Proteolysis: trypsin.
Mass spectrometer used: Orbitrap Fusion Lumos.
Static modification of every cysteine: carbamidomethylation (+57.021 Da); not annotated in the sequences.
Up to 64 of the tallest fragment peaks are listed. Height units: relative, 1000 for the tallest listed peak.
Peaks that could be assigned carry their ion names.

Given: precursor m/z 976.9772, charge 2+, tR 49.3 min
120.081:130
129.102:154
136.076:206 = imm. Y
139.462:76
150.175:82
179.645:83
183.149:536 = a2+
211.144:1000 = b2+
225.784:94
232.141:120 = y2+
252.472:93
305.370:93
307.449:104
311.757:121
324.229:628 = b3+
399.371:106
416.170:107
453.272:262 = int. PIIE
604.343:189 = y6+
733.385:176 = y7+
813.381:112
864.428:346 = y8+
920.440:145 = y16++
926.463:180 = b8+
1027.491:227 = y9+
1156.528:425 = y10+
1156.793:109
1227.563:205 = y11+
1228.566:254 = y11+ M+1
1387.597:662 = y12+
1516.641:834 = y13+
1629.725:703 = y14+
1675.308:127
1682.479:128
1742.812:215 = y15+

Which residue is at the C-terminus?
Arginine, R.

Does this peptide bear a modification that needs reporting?
No, nothing to report.

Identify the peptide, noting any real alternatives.
* IPIIECAEYMETSALGR (prob. 99%)